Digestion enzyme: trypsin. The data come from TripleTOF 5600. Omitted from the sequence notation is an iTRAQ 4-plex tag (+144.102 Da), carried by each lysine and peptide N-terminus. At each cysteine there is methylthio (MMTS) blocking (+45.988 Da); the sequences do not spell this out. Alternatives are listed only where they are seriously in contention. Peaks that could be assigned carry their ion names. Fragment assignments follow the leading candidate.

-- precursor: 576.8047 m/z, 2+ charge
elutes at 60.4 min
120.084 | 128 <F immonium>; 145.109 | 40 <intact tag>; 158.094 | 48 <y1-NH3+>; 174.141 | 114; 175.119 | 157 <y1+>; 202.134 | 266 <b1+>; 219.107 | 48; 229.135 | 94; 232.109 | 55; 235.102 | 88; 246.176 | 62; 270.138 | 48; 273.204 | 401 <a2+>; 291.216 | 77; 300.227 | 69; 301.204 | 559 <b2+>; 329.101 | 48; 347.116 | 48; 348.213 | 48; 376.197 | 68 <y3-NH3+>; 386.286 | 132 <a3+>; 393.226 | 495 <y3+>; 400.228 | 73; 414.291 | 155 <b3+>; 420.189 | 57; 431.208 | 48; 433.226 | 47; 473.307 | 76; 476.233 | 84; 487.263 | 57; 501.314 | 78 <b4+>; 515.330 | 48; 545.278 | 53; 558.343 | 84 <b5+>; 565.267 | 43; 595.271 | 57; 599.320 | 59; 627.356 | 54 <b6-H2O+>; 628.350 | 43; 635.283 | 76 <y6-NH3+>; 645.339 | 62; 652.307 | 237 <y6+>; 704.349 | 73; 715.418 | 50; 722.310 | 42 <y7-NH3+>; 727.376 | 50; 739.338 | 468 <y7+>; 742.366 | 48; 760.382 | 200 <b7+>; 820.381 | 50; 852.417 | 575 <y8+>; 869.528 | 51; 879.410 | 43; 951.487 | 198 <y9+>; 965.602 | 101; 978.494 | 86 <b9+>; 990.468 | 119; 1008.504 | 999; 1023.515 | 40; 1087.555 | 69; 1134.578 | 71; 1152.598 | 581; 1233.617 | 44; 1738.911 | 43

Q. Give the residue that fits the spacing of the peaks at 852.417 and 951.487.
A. Measured gap 99.070 versus residue mass 99.068: a match to valine (V).

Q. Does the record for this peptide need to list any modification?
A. No, none.

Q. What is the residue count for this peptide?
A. Residues: 10.

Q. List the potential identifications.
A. GVLSGSDFAR, probability 99%

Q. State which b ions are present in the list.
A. b1, b2, b3, b4, b5, b7 and b9.

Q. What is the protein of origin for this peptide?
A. Methionyl-tRNA formyltransferase (fmt, B5EJ84), residues 293 to 302.